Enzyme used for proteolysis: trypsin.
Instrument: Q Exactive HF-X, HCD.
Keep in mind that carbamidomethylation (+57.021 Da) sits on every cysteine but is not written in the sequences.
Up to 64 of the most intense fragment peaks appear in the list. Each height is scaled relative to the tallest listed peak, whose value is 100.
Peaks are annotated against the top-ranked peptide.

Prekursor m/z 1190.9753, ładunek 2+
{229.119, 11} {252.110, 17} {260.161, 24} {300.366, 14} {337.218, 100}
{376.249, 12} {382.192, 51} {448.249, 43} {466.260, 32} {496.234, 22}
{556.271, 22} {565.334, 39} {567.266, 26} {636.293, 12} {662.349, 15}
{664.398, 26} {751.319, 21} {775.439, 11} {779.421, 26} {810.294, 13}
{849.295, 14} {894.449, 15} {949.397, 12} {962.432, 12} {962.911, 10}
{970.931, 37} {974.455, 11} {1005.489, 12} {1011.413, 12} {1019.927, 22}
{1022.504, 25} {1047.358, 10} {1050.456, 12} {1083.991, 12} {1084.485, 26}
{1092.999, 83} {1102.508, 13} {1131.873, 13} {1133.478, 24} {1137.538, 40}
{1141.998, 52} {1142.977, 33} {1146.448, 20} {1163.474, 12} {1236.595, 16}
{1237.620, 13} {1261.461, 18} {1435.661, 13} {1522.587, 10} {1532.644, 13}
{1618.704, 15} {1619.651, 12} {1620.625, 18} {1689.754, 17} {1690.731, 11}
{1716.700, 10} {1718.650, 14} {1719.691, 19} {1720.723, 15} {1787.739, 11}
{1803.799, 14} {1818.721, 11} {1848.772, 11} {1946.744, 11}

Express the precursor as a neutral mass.
Multiplying (m/z − 1.00728) by 2 gives a neutral mass of 2379.936 Da.

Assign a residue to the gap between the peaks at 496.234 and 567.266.
Difference 71.032, in line with alanine (A) (residue mass 71.037).

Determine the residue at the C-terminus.
K, lysine.

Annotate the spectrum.
229.12 -> int. EV; 252.11 -> int. HN; 337.22 -> y2; 382.19 -> b3; 448.25 -> y3-18; 466.26 -> y3; 496.23 -> b4; 565.33 -> y4; 567.27 -> b5; 636.29 -> b6-98; 664.40 -> y5; 751.32 -> b7-98; 779.42 -> y6; 810.29 -> b14-98^2+; 849.30 -> b7; 894.45 -> y7; 1005.49 -> y8-17; 1019.93 -> y17-98^2+; 1022.50 -> y8; 1047.36 -> b9-98; 1137.54 -> y9; 1236.60 -> y10; 1261.46 -> b11-98; 1532.64 -> y12; 1716.70 -> y14-98; 1718.65 -> b15-98; 1787.74 -> y15-98; 1946.74 -> b17-98

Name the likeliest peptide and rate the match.
LMHNAS(+79.97)DS(+79.97)EVDQDDVVEWK(+4.03), 0.99

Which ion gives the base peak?
You are looking at y2 at m/z 337.218, which corresponds to the last 2 residues (WK), charge 1+.

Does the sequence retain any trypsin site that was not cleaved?
Zero missed sites.

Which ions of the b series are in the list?
b3, b4, b5 and b7.